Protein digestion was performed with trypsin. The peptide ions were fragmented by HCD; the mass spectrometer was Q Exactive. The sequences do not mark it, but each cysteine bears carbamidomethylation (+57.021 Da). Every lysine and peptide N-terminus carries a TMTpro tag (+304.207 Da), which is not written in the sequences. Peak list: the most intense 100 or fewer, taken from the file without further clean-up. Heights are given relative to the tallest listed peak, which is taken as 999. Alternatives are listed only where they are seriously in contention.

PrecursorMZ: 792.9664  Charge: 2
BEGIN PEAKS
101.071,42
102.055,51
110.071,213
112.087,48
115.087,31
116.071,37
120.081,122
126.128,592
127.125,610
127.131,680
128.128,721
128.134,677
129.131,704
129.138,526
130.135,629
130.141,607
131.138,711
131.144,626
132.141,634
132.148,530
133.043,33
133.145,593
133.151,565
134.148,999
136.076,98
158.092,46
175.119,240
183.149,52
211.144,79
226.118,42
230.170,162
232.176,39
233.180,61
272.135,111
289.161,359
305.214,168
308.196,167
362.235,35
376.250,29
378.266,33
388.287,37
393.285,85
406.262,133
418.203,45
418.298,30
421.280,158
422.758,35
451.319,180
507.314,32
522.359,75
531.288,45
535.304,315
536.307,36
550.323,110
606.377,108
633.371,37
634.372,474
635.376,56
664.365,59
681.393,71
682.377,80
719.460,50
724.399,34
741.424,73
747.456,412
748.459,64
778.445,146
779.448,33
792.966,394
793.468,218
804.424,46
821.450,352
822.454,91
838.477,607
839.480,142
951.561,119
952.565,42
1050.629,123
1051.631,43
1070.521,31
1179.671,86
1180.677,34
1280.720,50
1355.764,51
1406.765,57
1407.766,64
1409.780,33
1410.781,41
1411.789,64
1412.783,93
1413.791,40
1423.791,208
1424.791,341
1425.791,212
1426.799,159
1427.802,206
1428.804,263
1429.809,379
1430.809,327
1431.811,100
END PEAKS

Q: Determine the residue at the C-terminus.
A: That is arginine (R).

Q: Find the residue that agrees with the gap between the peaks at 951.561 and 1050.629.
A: With a residue mass of 99.068, valine (V) matches the gap of 99.068.

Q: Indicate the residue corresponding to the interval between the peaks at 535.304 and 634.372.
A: The peaks are 99.068 apart, matching valine (V) with residue mass 99.068.

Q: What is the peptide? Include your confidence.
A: TEVIPPLIENR (0.99)

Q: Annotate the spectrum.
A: 175.119 is y1 | 289.161 is y2 | 418.203 is y3 | 531.288 is y4 | 741.424 is y6 | 838.477 is y7 | 951.561 is y8 | 1050.629 is y9 | 1179.671 is y10 | 406.262 is b1 | 535.304 is b2 | 634.372 is b3 | 747.456 is b4 | 158.092 is y1-NH3 | 272.135 is y2-NH3 | 724.399 is y6-NH3 | 821.450 is y7-NH3 | 378.266 is a1 | 507.314 is a2 | 606.377 is a3 | 719.460 is a4 | 792.966 is precursor++ | 183.149 is internal IP-CO | 211.144 is internal IP | 308.196 is internal IPP | 421.280 is internal IPPL | 550.323 is internal PPLIE | 664.365 is internal PPLIEN | 102.055 is imm(E) | 112.087 is imm(R-NH3) | 305.214 is intact tag | 126.128 is reporter ion | 127.125 is reporter ion | 127.131 is reporter ion | 128.128 is reporter ion | 128.134 is reporter ion | 129.131 is reporter ion | 129.138 is reporter ion | 130.135 is reporter ion | 130.141 is reporter ion | 131.138 is reporter ion | 131.144 is reporter ion | 132.141 is reporter ion | 132.148 is reporter ion | 133.145 is reporter ion | 133.151 is reporter ion | 134.148 is reporter ion | 536.307 is b2 isotope | 635.376 is b3 isotope | 748.459 is b4 isotope | 793.468 is precursor++ isotope | 822.454 is y7-NH3 isotope | 839.480 is y7 isotope | 952.565 is y8 isotope | 1051.631 is y9 isotope | 1180.677 is y10 isotope

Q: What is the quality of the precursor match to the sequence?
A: m/z (calc) = 792.9677; error = -1.6 ppm.